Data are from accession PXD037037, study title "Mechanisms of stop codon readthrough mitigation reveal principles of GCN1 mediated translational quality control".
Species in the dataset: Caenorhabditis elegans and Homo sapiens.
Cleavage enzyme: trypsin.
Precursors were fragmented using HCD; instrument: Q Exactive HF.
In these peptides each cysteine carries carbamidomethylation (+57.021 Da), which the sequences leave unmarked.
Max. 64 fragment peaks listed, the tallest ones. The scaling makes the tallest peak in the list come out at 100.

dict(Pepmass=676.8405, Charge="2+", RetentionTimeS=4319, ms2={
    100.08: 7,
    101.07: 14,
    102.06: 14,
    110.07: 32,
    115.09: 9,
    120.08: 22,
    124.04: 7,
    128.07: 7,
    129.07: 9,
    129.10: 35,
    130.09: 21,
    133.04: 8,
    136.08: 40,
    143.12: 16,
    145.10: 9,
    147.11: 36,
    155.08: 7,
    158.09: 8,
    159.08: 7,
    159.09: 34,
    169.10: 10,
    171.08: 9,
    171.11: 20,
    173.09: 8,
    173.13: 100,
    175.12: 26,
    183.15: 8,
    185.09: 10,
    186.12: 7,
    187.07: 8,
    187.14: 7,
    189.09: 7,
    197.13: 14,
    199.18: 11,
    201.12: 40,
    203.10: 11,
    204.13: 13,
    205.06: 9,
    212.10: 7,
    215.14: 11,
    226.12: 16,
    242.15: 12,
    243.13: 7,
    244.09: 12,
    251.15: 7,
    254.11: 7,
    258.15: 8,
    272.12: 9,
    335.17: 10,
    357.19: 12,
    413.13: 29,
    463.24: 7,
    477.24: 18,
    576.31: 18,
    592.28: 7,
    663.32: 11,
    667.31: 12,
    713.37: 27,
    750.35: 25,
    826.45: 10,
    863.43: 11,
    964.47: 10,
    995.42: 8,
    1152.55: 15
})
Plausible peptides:
1) SISTTLSAEQMGK, 99%
Elemental formula: C55H97N15O22S | Theoretical neutral mass: 1351.6653 Da | Error: +0.8 ppm | Bond coverage: 10 of 12 | From protein: CUB_2 domain-containing protein (B0024.4, Q17420) | Protein positions: 94-106 | Neutral mass: 1351.666 Da | Peptide ends: one end was not made by the enzyme | Stretches of unproven order: S1-I2, S3-T4
Peaks accounted for: y1+ = 147.11, y2+ = 204.13, y3+ = 335.17, y4+ = 463.24, y5+ = 592.28, y6+ = 663.32, y7+ = 750.35, y8+ = 863.43, y9+ = 964.47, y11+ = 1152.55, b2+ = 201.12, y1-H2O+ = 129.10, y1-NH3+ = 130.09, y2-H2O+ = 186.12, a2+ = 173.13, Imm-Q = 101.07, Imm-E = 102.06